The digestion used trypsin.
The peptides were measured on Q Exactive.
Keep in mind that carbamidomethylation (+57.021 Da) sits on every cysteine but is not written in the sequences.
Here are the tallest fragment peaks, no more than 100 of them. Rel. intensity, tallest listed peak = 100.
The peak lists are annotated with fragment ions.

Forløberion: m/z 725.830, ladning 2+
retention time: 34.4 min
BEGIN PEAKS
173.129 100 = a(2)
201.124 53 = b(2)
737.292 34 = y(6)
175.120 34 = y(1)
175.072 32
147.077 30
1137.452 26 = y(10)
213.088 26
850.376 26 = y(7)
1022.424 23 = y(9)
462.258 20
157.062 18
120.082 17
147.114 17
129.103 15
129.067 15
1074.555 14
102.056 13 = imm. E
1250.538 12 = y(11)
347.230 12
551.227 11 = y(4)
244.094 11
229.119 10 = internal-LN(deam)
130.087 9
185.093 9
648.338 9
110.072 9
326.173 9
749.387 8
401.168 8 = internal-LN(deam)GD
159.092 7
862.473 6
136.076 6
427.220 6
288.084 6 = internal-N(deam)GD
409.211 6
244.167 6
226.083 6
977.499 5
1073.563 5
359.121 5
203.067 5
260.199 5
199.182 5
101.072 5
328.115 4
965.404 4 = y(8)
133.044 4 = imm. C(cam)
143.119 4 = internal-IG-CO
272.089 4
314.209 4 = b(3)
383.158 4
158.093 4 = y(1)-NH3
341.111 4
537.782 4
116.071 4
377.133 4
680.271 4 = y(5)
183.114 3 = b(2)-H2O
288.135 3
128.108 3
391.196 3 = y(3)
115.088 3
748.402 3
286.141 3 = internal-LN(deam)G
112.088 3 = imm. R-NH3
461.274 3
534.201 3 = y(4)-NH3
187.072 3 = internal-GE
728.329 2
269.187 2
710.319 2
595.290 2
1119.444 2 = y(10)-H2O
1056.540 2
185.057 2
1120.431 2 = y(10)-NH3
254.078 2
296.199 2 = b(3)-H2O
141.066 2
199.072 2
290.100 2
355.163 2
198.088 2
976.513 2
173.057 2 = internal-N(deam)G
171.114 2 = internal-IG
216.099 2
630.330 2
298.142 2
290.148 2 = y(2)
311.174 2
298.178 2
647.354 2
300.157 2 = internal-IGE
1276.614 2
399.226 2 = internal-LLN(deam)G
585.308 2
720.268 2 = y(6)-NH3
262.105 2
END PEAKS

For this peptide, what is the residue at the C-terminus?
R = arginine.

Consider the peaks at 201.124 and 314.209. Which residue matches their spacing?
The spacing comes out at 113.085. That corresponds to leucine or isoleucine (L/I), residue mass 113.084.

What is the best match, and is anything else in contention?
SLLN(deam)GDIGECTDR
Match confidence: 99%
Close rivals: none in contention